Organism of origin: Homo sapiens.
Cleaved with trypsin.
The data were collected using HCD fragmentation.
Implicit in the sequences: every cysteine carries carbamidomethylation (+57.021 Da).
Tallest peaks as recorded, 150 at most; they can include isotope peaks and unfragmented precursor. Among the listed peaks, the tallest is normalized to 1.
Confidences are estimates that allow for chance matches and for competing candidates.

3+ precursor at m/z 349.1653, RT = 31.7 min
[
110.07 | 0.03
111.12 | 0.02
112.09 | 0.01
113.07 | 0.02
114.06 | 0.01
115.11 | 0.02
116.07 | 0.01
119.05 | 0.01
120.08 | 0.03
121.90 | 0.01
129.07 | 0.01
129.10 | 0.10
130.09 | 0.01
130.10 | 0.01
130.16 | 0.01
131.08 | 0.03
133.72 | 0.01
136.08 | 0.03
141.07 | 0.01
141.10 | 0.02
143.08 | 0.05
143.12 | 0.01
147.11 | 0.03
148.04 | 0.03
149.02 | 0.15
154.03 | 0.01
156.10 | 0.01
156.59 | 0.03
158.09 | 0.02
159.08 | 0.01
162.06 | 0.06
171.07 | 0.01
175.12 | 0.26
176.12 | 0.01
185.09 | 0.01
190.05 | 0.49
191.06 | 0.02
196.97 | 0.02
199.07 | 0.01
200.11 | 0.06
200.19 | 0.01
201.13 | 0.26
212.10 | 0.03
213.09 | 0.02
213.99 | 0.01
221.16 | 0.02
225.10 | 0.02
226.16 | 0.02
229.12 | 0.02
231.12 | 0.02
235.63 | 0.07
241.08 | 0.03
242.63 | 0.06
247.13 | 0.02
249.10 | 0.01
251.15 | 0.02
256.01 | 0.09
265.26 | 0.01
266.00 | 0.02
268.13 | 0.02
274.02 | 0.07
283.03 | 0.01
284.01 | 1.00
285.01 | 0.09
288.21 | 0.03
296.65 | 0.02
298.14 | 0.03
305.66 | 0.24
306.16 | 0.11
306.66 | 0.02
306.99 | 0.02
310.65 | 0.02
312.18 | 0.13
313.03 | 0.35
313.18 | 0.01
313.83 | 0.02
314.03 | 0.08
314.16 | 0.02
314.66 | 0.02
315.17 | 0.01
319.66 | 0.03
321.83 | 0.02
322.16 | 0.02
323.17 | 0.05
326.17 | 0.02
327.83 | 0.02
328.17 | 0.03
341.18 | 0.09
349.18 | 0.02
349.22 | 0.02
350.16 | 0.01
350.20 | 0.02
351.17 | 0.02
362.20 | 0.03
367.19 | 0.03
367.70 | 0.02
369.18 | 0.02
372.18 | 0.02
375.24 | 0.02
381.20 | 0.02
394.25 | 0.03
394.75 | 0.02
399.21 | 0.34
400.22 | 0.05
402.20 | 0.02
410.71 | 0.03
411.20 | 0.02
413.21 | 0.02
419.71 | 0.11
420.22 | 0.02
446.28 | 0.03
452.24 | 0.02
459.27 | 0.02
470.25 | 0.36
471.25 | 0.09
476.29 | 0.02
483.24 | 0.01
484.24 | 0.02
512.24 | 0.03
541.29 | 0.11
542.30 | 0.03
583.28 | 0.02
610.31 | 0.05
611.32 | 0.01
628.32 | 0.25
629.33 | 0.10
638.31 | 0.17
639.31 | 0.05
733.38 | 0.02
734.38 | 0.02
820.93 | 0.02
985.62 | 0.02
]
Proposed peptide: [+42.0106]-M[+15.9949]DLSAASHR [0.98]
PTMs: acetylation on the N-terminus and oxidation on M1 | Calculated monoisotopic mass: 1044.4658 Da | Precursor error: +7.9 ppm | Cleavages seen: 7 of 8 | From protein: Aldo-keto reductase family 1 member D1 (AKR1D1, P51857) | Residues: 1-9 | Measured neutral mass: 1044.474 Da | Order taken from the database: D2-L3
What each peak is:
175.12	y1
312.18	y2
156.59	y2++
399.21	y3
200.11	y3++
470.25	y4
235.63	y4++
541.29	y5
628.32	y6
314.66	y6++
190.05	b1
158.09	y1-NH3
452.24	y4-H2O
610.31	y6-H2O
305.66	y6-H2O++
362.20	y7-H2O++
419.71	y8-H2O++
241.08	b2-CH4SO
512.24	b5-CH4SO
583.28	b6-CH4SO
162.06	a1
327.83	precursor-CH4SO+++
131.08	int SA-CO
141.07	int SA-H2O
143.08	int AA
159.08	int SA
201.13	int LS
225.10	int SH
229.12	int DL
110.07	immonium H
112.09	immonium R-NH3
176.12	y1 M+1
191.06	b1 M+1
306.16	y6-H2O++ M+1
306.66	y6-H2O++ M+2
313.18	y2 M+1
328.17	precursor-CH4SO+++ M+1
400.22	y3 M+1
420.22	y8-H2O++ M+1
471.25	y4 M+1
542.30	y5 M+1
611.32	y6-H2O M+1
629.33	y6 M+1